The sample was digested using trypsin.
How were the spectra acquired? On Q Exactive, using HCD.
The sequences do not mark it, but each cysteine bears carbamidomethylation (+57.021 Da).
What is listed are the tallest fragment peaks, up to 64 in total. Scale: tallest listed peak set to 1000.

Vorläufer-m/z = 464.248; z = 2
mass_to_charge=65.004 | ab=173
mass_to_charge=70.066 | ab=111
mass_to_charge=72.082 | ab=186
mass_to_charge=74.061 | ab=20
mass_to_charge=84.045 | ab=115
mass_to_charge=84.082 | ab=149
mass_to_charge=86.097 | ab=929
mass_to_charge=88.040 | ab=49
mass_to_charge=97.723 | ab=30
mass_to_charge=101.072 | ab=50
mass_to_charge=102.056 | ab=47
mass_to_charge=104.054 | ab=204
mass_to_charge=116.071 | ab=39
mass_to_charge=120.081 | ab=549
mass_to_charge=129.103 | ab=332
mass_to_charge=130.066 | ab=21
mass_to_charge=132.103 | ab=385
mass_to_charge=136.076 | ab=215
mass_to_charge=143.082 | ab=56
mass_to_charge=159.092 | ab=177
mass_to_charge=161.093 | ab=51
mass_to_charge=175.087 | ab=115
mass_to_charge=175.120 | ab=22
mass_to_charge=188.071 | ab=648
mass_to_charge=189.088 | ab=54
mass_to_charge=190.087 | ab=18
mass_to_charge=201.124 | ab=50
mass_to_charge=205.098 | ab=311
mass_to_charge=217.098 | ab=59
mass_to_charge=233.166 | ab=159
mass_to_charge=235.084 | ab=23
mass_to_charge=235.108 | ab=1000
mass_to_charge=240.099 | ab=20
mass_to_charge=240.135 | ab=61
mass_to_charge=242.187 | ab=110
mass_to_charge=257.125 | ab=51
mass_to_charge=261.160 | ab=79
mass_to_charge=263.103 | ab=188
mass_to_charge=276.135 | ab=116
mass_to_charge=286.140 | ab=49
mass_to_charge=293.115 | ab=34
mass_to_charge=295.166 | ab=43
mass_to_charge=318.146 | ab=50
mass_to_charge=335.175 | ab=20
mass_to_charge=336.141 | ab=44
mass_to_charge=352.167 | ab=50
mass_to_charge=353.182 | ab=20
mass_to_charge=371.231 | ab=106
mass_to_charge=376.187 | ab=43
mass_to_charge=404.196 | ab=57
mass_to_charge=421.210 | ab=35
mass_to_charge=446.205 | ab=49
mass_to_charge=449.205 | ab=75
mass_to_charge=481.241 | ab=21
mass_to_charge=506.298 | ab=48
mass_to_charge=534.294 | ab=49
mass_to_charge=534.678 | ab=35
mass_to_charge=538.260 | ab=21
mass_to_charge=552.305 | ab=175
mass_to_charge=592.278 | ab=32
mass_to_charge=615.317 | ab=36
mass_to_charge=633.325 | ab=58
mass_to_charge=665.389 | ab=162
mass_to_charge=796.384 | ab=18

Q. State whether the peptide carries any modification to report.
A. No modification to report.

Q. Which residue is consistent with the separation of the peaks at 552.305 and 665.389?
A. Measured gap 113.084 versus residue mass 113.084: a match to leucine or isoleucine (L/I).

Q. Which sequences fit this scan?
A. DFIKEYL
Certainty: 90%

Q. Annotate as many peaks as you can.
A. imm E-H2O (84.045) | imm K-NH3 (84.082) | imm L/I (86.097) | a1+ (88.040) | imm E (102.056) | imm F (120.081) | y1+ (132.103) | imm Y (136.076) | internal FI-CO (233.166) | a2+ (235.108) | internal IK (242.187) | internal FI (261.160) | b2+ (263.103) | internal EY (293.115) | y2+ (295.166) | internal IKE (371.231) | b3+ (376.187) | internal KEY (421.210) | y4-H2O+ (534.294) | y4+ (552.305) | b5-H2O+ (615.317) | b5+ (633.325) | y5+ (665.389) | b6+ (796.384)

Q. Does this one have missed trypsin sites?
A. It contains 1, located after K4.

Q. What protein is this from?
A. Sarcoplasmic reticulum histidine-rich calcium-binding protein (NEMVEDRAFT_v1g232294, A7RUU1), residues 208 to 214.